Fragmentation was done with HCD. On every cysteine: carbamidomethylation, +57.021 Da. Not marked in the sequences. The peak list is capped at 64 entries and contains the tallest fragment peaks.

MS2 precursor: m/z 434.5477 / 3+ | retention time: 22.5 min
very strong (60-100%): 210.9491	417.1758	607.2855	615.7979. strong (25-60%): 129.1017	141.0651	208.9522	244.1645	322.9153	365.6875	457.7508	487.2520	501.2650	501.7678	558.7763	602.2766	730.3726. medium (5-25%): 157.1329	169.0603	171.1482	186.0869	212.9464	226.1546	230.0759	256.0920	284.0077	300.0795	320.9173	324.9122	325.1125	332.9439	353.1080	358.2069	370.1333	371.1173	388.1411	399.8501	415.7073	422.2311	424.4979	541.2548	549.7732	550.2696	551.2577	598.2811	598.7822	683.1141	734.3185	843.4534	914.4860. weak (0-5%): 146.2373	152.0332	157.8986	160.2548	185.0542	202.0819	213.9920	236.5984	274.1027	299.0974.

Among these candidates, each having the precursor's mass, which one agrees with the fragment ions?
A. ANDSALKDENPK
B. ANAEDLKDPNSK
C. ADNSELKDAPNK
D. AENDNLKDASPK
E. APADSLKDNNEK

Best fit: A
Matched b and y ions stand at 15 for A, 3 for B, 6 for C, 2 for D and 1 for E.

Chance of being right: 0.99
Fragment assignments: 129.1017: y(1)-H2O+, 169.0603: b(2)-NH3+, 186.0869: b(2)+, 202.0819: internal ND-CO, 226.1546: y(2)-H2O+, 230.0759: internal ND, 244.1645: y(2)+, 256.0920: internal DSA-H2O, 274.1027: internal DSA, 358.2069: y(3)+, 365.6875: y(6)++, 370.1333: b(4)-H2O+, 371.1173: b(4)-NH3+, 388.1411: b(4)+, 422.2311: y(7)++, 457.7508: y(8)++, 487.2520: y(4)+, 501.2650: y(9)++, 501.7678: y(9)++ iso1, 549.7732: y(10)-H2O++, 550.2696: y(10)-NH3++, 558.7763: y(10)++, 602.2766: y(5)+, 607.2855: y(11)-NH3++, 615.7979: y(11)++, 730.3726: y(6)+, 843.4534: y(7)+, 914.4860: y(8)+